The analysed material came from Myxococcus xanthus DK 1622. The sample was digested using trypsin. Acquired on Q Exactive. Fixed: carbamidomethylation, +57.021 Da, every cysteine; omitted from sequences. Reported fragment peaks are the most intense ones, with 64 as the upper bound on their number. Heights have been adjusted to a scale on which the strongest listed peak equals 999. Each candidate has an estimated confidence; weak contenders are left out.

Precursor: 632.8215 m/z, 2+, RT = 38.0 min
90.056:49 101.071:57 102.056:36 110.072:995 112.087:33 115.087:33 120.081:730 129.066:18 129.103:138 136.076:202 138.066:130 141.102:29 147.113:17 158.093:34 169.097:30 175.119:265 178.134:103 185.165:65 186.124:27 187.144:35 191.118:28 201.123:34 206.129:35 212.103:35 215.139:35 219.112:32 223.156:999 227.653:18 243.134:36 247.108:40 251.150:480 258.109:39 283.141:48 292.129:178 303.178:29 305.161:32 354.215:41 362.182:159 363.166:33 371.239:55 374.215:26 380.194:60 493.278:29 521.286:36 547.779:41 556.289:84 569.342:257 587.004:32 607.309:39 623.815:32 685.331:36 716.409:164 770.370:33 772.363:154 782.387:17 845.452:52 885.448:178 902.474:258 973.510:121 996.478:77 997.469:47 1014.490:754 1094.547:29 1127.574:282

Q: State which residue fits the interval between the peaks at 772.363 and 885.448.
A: With a residue mass of 113.084, leucine or isoleucine (L/I) matches the gap of 113.085.

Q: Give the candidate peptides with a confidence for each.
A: HIEISESFFR
Probability: 99%

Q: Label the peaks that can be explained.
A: y1 (175.119), y4 (556.289), y5 (685.331), y6 (772.363), y7 (885.448), y8 (1014.490), y9 (1127.574), b2 (251.150), b3 (380.194), b4 (493.278), y1-NH3 (158.093), y2-NH3 (305.161), y8-H2O (996.478), y8-NH3 (997.469), b3-H2O (362.182), a2 (223.156), p-H2O^2 (623.815), int. IS (201.123), int. IE-CO (215.139), int. IE (243.134), immonium E (102.056), immonium H (110.072), immonium R-NH3 (112.087), immonium F (120.081)

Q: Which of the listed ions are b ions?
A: b2, b3 and b4.

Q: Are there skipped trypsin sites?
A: No missed cleavages.

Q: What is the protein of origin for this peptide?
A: Lipoprotein signal peptidase (lspA, Q1DFD0), residues 66 to 75.

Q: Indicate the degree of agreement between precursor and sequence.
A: Error in ppm: +2.9 (calculated m/z 632.8197).